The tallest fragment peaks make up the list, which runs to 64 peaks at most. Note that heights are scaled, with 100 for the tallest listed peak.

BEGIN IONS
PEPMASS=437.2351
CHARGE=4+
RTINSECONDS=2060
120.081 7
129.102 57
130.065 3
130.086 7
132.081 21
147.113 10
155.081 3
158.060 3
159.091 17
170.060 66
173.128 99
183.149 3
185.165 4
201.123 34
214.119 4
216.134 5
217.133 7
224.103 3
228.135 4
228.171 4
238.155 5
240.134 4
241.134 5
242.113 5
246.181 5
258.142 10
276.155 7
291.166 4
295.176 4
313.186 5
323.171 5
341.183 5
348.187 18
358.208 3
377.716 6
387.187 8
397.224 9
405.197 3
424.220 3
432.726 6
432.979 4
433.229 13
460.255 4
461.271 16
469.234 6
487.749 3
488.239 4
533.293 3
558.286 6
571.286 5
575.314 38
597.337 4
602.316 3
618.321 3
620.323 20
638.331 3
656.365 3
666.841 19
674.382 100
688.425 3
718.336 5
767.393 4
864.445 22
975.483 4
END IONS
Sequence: WVKPGSVQPFSKEEK
Match probability: 99%
Could also be: n/a
Mods: none; Chemical formula: C81H124N20O23; Calculated mass: 1744.9148 Da; Share of listed intensity explained: 35%; From protein: AKT-interacting protein (AKTIP, Q9H8T0); Position in protein: 274-288; Observed mass: 1744.911 Da; Residues the ladder does not order: W1-K3, G5-V7
Identified fragments: 129.10 is y1-18, 864.45 is y7, 620.32 is y5, 666.84 is y12^2, 159.09 is W immonium, 433.23 is b8-17^2, 258.14 is y2-18, 147.11 is y1, 397.22 is b3-17, 387.19 is y3-18, 130.09 is y1-17, 276.16 is y2, 120.08 is F immonium, 432.73 is y7^2, 377.72 is b7^2, 718.34 is internal PFSKEE, 341.18 is internal PGSV, 242.11 is internal PGS, 488.24 is y8-17^2, 767.39 is y6, 975.48 is y8-17, 460.26 is internal PFSK, 432.98 is precursor-17^4, 405.20 is y3, 618.32 is y11^2, 224.10 is internal PGS-18, 533.29 is y4, 638.33 is b6-17, 487.75 is y8-18^2, 602.32 is y5-18

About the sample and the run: Species sampled: Homo sapiens. Fragmentation type: HCD.